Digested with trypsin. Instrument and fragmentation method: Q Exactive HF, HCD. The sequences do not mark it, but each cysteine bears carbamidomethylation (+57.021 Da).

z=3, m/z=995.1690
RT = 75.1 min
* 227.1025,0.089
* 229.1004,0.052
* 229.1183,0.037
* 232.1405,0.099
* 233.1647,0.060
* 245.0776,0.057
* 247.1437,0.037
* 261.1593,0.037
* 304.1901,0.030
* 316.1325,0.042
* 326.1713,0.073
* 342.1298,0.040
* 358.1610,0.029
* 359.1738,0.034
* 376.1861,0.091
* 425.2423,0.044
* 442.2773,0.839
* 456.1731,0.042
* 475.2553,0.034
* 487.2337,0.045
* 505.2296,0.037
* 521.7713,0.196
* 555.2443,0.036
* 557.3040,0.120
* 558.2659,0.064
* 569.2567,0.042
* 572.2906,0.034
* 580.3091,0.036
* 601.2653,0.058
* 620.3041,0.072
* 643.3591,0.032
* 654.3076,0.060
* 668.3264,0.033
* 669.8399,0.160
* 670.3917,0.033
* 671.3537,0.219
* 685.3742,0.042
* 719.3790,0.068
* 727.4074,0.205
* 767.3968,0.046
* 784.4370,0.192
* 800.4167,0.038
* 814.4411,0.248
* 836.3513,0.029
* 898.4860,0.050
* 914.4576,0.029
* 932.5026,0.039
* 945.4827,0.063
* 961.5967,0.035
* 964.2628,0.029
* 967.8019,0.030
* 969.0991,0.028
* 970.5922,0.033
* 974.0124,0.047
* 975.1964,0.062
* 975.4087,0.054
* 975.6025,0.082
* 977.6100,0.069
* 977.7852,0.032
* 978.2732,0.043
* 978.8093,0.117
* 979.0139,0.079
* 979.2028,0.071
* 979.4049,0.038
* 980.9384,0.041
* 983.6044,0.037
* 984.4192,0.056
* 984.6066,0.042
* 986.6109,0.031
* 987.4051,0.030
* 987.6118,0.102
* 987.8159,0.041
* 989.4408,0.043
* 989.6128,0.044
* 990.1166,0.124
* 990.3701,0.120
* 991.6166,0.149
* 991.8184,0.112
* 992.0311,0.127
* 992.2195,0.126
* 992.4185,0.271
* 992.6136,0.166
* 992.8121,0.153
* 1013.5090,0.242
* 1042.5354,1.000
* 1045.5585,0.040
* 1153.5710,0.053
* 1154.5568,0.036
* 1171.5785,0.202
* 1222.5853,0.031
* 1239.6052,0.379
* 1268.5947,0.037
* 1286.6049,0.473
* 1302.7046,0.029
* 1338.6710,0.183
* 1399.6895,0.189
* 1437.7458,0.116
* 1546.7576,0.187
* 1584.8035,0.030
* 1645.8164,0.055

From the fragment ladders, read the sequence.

Precursor at m/z 995.1690 and 3+, hence neutral mass 2982.485 Da.

Stepping through the y ions from the C-terminus, beginning from water plus a proton (19.018):
y2 232.1405: +213.1227 = perhaps G + R, or N + V (order unknown)
y4 442.2773: +210.1368 = perhaps L/I + P (order unknown)
y5 557.3040: +115.0267 = D
y6 670.3917: +113.0877 = L/I
y7 727.4074: +57.0157 = G
y8 814.4411: +87.0337 = S
y9 945.4827: +131.0416 = M
y10 1042.5354: +97.0527 = P
y11 1171.5785: +129.0431 = E
y12 1286.6049: +115.0264 = D
y13 1399.6895: +113.0846 = L/I
y14 1546.7576: +147.0681 = F
y15 1645.8164: +99.0588 = V
Mass difference, last y ion to MH+: 1337.68 = a gap that this step does not resolve

b ladder, read from the N-terminal end, beginning with a proton (1.007):
b? 359.1738: +358.1665 = a gap that this step does not resolve
b? 487.2337: +128.0599 = Q
b? 558.2659: +71.0322 = A
b? 671.3537: +113.0878 = L/I
b? 784.4370: +113.0833 = L/I
b? 898.4860: +114.0490 = N
b? 1013.5090: +115.0230 = D
b? 1239.6052: +226.0962 = perhaps E + P (order unknown)
b? 1338.6710: +99.0658 = V
b? 1437.7458: +99.0748 = V
b? 1584.8035: +147.0577 = F

Together the steps give [358.1665]QALLND[226.0962]VVFLDEPMSGLD[210.1368][213.1227], with each open stretch written as its mass. Any L could be I.

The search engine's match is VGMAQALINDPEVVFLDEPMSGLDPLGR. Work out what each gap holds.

358.1665 = VGMA (calculated 358.167)
226.0962 = PE (calculated 226.095)
210.1368 = PL (calculated 210.137)
213.1227 = GR (calculated 213.123)
Total: 2982.483 Da calculated, 2982.485 Da from the precursor.

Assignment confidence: near certain
Peak annotations:
| m/z | ion |
|---|---|
| 227.1025 | int. PE |
| 229.1004 | int. PM |
| 229.1183 | int. EV |
| 232.1405 | y2 |
| 233.1647 | int. FL-CO |
| 245.0776 | int. DE |
| 247.1437 | int. VF |
| 261.1593 | int. FL |
| 316.1325 | int. PMS |
| 326.1713 | int. PEV |
| 342.1298 | int. DPE |
| 358.1610 | int. LDE |
| 359.1738 | b4 |
| 376.1861 | int. FLD |
| 425.2423 | int. PEVV |
| 442.2773 | y4 |
| 456.1731 | int. NDPE |
| 475.2553 | int. EVVF |
| 487.2337 | b5 |
| 505.2296 | int. FLDE |
| 521.7713 | y10++ |
| 557.3040 | y5 |
| 558.2659 | b6 |
| 601.2653 | int. PMSGLD |
| 643.3591 | a7 |
| 670.3917 | y6 |
| 671.3537 | b7 |
| 727.4074 | y7 |
| 784.4370 | b8 |
| 814.4411 | y8 |
| 898.4860 | b9 |
| 945.4827 | y9 |
| 1013.5090 | b10 |
| 1042.5354 | y10 |
| 1153.5710 | y11-H2O |
| 1154.5568 | y11-NH3 |
| 1171.5785 | y11 |
| 1222.5853 | b12-NH3 |
| 1239.6052 | b12 |
| 1268.5947 | y12-H2O |
| 1286.6049 | y12 |
| 1338.6710 | b13 |
| 1399.6895 | y13 |
| 1437.7458 | b14 |
| 1546.7576 | y14 |
| 1584.8035 | b15 |
| 1645.8164 | y15 |